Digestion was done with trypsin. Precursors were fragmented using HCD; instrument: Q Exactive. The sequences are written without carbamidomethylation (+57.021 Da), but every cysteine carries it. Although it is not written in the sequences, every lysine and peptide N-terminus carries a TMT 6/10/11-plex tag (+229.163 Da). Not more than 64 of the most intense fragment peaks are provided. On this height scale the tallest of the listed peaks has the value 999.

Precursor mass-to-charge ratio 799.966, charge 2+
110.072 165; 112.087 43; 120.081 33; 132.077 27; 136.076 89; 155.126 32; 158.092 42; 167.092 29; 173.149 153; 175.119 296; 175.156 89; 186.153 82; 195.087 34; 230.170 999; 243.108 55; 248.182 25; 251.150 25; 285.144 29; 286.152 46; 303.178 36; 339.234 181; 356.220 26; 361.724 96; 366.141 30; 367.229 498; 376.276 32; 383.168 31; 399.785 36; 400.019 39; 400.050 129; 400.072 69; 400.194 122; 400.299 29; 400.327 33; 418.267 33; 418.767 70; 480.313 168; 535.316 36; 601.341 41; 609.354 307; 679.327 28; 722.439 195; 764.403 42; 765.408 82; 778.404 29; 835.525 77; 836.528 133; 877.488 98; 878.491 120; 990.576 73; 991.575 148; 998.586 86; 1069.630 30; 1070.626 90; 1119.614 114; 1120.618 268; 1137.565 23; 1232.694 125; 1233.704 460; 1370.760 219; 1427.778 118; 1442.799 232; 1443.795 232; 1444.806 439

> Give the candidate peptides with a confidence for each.
HLEIIYAINQR
Match confidence: confident, 99%

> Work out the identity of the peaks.
230.170 intact tag, 367.229 b1, 609.354 b3, 175.119 y1, 722.439 b4, 339.234 a1, 480.313 b2, 110.072 H immonium, 1232.694 y10, 400.194 y3-17, 1119.614 y9, 877.488 y7, 136.076 Y immonium, 998.586 b6, 835.525 b5, 990.576 y8, 286.152 y2-17, 112.087 R-17 immonium, 158.092 y1-17, 764.403 y6, 601.341 y5, 303.178 y2, 535.316 b7^2+, 418.267 b5^2+, 1069.630 b7, 356.220 internal LEI

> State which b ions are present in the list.
b1, b2, b3, b4, b5, b6 and b7.

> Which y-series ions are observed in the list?
y1, y2, y5, y6, y7, y8, y9 and y10.